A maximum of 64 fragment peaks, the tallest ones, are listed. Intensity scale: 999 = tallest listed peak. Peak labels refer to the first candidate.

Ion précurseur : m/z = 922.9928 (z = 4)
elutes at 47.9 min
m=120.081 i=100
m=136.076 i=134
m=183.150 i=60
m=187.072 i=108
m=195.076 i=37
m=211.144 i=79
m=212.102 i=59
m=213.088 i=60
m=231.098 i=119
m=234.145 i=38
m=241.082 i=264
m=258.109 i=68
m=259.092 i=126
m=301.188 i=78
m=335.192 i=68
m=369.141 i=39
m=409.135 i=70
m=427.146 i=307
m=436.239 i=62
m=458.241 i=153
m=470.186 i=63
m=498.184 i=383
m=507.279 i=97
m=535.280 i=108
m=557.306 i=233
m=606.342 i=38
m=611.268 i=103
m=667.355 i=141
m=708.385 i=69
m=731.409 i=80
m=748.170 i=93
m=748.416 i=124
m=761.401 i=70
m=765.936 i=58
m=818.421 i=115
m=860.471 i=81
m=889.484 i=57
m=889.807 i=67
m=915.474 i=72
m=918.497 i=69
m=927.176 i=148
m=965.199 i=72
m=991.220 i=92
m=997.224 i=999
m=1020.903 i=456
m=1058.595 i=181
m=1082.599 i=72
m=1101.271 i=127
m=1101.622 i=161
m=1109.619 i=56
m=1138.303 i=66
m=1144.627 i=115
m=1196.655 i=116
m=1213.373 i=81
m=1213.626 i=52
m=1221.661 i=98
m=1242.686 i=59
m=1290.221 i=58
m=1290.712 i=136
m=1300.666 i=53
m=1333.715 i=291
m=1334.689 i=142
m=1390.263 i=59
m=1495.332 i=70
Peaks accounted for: 120.081 -> immonium F | 136.076 -> immonium Y | 183.150 -> internal-PL-CO | 187.072 -> internal-EG | 211.144 -> internal-PL | 231.098 -> a2 | 234.145 -> y2 | 241.082 -> b2-H2O | 258.109 -> internal-EGA | 259.092 -> b2 | 335.192 -> y3 | 427.146 -> b4-H2O | 436.239 -> y4 | 498.184 -> b5-H2O | 507.279 -> y5 | 606.342 -> y6 | 611.268 -> b6-H2O | 667.355 -> y12++ | 731.409 -> y13++ | 860.471 -> y22+++ | 889.484 -> y23+++ | 918.497 -> p-H2O++++ | 927.176 -> y24+++ | 997.224 -> y26+++ | 1020.903 -> y27+++ | 1058.595 -> y28+++ | 1101.271 -> y30+++ | 1109.619 -> y10 | 1196.655 -> y11 | 1221.661 -> y21++ | 1290.221 -> y22++ | 1290.712 -> y22++ M+1 | 1333.715 -> y12 | 1390.263 -> y24++ | 1495.332 -> y26++
Possible sequences:
#1 EEEGALAPLLSHGQVHFLWIKHSNLYLVATTSK	99%
Formula: C170H262N44O48
Theoretical neutral mass: 3687.9413 Da
Precursor mass error: +0.2 ppm
Share of listed intensity explained: 68%
Cleavages seen: 18 of 32
Source protein: AP-1 complex subunit mu-2 (AP1M2, Q9Y6Q5)
Order taken from the database: G4-A5, P8-L9, G13-I20, N24-L27, S32-K33

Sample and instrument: The sample under study is from Homo sapiens. Digest: trypsin. The peptide ions were fragmented by HCD.